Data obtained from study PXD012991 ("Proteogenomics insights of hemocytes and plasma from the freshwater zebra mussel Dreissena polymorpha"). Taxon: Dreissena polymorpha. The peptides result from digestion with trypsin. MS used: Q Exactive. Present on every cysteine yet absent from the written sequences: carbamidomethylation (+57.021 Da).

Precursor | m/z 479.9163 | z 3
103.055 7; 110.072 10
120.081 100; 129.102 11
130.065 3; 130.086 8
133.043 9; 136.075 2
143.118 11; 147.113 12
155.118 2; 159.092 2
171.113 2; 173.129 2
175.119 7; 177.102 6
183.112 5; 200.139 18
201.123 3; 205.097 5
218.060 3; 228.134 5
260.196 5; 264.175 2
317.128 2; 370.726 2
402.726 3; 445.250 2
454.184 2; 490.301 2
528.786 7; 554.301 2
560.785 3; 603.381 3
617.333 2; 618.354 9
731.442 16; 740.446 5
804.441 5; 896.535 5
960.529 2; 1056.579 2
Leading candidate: FGLCGVHLM[+15.9949]FLK (high, 99%)
Modified residues: oxidation on M9 | Chemical formula: C67H104N16O15S2 | Theoretical neutral mass: 1436.7308 Da | Precursor error: -2.6 ppm | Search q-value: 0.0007
Labelled peaks: immonium H at 110.072, immonium F at 120.081, y1-18 at 129.102, y1-17 at 130.086, immonium C(cam) at 133.043, internal-GL-28 at 143.118, y1 at 147.113, internal-GL at 171.113, a2 at 177.102, b2 at 205.097, internal-CG at 218.060, y2 at 260.196, internal-CGV at 317.128, y6-64(2+) at 370.726, y6(2+) at 402.726, internal-CGVH at 454.184, y4-64 at 490.301, y9-64(2+) at 528.786, y4 at 554.301, y9(2+) at 560.785, y5-64 at 603.381, y10(2+) at 617.333, y6-64 at 740.446, y6 at 804.441, y8-64 at 896.535, y8 at 960.529